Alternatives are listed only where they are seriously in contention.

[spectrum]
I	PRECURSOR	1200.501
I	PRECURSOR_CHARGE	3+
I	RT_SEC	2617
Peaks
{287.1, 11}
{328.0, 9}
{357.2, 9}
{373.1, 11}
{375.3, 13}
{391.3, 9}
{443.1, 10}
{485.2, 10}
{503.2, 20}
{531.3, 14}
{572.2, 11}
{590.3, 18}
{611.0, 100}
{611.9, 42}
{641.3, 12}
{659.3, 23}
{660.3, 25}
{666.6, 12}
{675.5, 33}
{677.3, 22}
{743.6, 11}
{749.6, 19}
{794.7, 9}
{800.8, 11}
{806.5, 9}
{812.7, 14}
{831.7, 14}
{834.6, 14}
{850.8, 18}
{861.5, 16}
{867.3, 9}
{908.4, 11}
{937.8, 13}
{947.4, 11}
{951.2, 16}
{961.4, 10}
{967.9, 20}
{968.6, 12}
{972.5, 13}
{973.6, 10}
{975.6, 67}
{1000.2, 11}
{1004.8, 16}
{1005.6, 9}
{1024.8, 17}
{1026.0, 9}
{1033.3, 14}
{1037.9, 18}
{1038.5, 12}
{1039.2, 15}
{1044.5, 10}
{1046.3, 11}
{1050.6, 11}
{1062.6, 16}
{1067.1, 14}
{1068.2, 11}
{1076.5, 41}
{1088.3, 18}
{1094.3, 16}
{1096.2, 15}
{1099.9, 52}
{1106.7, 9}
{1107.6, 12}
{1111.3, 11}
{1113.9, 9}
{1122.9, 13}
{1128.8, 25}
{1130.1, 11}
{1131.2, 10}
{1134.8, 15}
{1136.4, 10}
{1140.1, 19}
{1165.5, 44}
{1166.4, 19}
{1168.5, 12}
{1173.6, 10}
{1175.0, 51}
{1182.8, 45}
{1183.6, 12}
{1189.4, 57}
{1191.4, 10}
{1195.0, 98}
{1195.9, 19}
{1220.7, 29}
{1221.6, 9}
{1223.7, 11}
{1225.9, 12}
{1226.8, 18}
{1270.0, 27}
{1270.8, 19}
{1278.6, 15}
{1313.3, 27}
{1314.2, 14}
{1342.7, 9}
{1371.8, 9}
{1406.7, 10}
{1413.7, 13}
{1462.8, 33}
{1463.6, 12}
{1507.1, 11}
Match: SESAQSSPSNSSSSSDSSSDSDFEPSQNHSQGPLR
Certainty: 99%
Formula: C140H215N45O67; Monoisotopic mass: 3598.4800 Da; Backbone bonds with an ion: 13 of 34; Protein match: Protein ENL (MLLT1, Q03111); Taxon: Homo sapiens; Measured neutral mass: 3598.481 Da; Order taken from the database: S1-S3, S14-S18, S19-F23, P25-R35
Explained peaks:
b4-H2O+	357.2
b4+	375.3
b5-H2O+	485.2
b5+	503.2
b6+	590.3
y11++	611.0
b7-H2O+	659.3
b7-NH3+	660.3
y12++	675.5
b7+	677.3
b9+	861.5
y17++	951.2
b11-H2O+	1044.5
b11+	1062.6
y32+++	1099.9
y22++	1182.8
y11+	1220.7
y11+ isotope	1221.6
y25++	1313.3
y27++	1413.7

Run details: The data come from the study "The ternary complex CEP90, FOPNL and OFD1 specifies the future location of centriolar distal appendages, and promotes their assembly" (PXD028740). The sample was prepared from Homo sapiens. Experimental condition: strain: HEK293 Flp-In T-REx; material: centrosome-nucleus complexes; extract: streptavidin pull-down (BioID). The protease used was trypsin. Instrument: Orbitrap Fusion; fragmentation: CID. Fragment tolerance: 0.5 m/z.